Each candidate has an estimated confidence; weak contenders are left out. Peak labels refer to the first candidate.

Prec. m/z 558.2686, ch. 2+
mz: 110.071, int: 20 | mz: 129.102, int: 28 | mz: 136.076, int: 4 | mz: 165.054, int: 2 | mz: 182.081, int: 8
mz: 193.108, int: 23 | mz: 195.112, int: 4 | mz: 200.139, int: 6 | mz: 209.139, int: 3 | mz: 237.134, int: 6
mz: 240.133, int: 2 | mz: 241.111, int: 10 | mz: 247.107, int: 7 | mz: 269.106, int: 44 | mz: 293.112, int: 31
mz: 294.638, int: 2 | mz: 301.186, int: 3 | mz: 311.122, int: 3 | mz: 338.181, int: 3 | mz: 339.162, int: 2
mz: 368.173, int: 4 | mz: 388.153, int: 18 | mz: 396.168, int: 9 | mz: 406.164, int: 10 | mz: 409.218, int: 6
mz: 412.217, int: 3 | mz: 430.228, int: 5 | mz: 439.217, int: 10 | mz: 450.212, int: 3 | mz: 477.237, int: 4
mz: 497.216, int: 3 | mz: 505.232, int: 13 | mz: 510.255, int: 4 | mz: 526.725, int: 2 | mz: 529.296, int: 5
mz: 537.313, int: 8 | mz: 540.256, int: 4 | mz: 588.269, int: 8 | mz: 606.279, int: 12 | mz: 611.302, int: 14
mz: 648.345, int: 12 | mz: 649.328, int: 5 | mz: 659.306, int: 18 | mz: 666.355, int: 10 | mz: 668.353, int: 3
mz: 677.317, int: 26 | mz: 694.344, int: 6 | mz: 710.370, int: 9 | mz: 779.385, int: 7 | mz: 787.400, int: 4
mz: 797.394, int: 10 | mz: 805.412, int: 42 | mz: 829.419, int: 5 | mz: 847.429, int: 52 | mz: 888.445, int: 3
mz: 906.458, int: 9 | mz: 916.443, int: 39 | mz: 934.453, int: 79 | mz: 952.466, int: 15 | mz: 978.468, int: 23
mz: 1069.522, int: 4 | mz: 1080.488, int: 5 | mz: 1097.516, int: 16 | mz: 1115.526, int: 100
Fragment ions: {"110.07": "Imm-H", "136.08": "Imm-Y", "182.08": "y1", "200.14": "internal AK", "209.14": "internal HV-CO", "237.13": "internal HV", "241.11": "a2", "269.11": "b2", "293.11": "y2-H2O", "294.64": "b5-H2O++", "301.19": "internal TAK", "311.12": "y2", "338.18": "internal HVT", "339.16": "b6++", "368.17": "internal MHV", "388.15": "b3-H2O", "406.16": "b3", "409.22": "internal HVTA", "430.23": "internal TAKE", "439.22": "y3", "477.24": "a4", "505.23": "b4", "510.26": "y4", "588.27": "b5-H2O", "606.28": "b5", "611.30": "y5", "659.31": "b6-H2O", "677.32": "b6", "710.37": "y6", "787.40": "b7-H2O", "805.41": "b7", "829.42": "y7-H2O", "847.43": "y7", "906.46": "a8", "916.44": "b8-H2O", "934.45": "b8", "978.47": "y8", "1115.53": "precursor"}
Sequences that fit:
1) HMHVTAKEY	confident
PTMs: none; Mass error: -0.3 ppm; Matched intensity: 77%; Bond coverage: 8 of 8; Protein match: Translation initiation factor eIF2B subunit epsilon (EIF2B5, Q13144); Residues: 288-296; Order taken from the database: none

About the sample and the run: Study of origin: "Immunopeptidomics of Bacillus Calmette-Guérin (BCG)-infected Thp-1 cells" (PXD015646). The sample: organism: Homo sapiens infected with Mycobacterium bovis BCG; strain: THP-1; material: macrophage-like cells (PMA-differentiated); treatment: infection with BCG-GFP; extract: HLA class I-bound peptides (W6/32 immunoprecipitation); fraction: pooled odd HPLC fractions. Undigested sample; no protease applied. Run on Orbitrap Fusion Lumos.